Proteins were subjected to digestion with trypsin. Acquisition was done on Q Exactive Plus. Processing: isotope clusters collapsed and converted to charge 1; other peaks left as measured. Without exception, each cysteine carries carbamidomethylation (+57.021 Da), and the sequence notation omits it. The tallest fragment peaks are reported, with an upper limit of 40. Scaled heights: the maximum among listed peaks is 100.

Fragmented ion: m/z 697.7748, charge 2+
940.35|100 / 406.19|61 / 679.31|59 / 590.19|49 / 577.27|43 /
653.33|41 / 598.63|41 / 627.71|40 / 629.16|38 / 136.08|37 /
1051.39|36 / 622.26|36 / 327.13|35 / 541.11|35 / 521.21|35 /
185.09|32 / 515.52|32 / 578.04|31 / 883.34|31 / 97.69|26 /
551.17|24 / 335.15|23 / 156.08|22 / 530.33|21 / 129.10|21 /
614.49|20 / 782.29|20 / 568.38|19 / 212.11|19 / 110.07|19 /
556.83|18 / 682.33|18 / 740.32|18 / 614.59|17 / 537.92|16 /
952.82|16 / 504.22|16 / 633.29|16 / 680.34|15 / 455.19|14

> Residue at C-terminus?
R, arginine.

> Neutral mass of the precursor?
The calculation (m/z − 1.00728) × 2 returns 1393.535 Da.

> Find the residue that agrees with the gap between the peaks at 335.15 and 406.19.
gap=71.04; residue=alanine (A); residue mass=71.04

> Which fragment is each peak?
335.15 = y2, 406.19 = y3, 521.21 = y4, 622.26 = y5, 782.29 = y6, 883.34 = y7, 940.35 = y8, 327.13 = b3, 455.19 = b4, 1051.39 = y9-NH3, 185.09 = a2

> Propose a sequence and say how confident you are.
* DPNQGTCTN(+0.98)ACR	99%

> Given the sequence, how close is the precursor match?
Computed m/z 697.7748, giving 0.0 ppm error.

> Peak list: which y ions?
y2, y3, y4, y5, y6, y7 and y8.